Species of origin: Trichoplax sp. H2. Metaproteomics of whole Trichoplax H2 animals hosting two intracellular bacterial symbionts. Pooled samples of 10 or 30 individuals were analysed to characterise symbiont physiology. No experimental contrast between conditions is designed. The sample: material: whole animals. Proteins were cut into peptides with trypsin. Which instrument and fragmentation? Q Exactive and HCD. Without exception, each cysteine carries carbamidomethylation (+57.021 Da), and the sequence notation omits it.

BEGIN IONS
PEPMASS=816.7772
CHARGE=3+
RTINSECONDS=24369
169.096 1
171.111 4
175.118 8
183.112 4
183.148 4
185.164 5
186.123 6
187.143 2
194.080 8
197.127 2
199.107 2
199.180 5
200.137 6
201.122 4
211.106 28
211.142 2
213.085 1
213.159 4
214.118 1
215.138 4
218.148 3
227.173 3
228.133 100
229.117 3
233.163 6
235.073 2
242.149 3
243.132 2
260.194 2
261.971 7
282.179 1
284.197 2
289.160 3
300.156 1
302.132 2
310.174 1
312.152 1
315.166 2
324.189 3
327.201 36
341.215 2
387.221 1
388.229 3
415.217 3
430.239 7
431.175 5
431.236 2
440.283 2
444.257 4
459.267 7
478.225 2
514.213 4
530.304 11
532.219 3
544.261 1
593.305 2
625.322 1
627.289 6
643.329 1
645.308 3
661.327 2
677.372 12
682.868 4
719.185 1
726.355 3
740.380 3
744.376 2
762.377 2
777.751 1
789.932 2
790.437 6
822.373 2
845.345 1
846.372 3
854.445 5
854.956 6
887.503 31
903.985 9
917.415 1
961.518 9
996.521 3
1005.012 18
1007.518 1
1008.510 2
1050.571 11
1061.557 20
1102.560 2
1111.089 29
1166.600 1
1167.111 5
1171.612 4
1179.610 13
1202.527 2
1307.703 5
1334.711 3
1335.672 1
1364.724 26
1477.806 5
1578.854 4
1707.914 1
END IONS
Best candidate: VQVISDVETIGKEYPLFAAVNR
Confidence: 99%
Other candidates: -
Share of listed intensity explained: 76%
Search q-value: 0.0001
Protein: Cytosol aminopeptidase domain-containing protein (TRIADDRAFT_64124, B3S3I0)
Observed mass: 2447.310 Da
Matched peaks:
171.11: IG internal
175.12: y1
183.11: IS-H2O internal
183.15: PL-CO internal
185.16: VI-CO internal
186.12: GK internal
187.14: TI-CO internal
197.13: TI-H2O internal
200.14: a2
201.12: IS internal
211.11: b2-NH3
211.14: PL internal
213.16: VI internal
214.12: VN internal
215.14: TI internal
228.13: b2
229.12: VE internal
242.15: AAV internal
289.16: y2
302.13: SDV internal
310.17: b3-NH3
315.17: GKE internal
327.20: b3
341.22: QVI internal
387.22: y7-NH3^2
388.23: y3
415.22: VISD internal
431.18: SDVE internal
440.28: b4
444.26: y8^2
459.27: y4
478.23: GKEY internal
530.30: y5
625.32: b6-NH3
677.37: y6
682.87: y12^2
789.93: y14^2
854.45: y15^2
887.50: y8
903.99: y16^2
1005.01: y18^2
1050.57: y9
1061.56: y19^2
1111.09: y20^2
1166.60: y21-NH3^2
1179.61: y10
1307.70: y11
1364.72: y12
1477.81: y13
1578.85: y14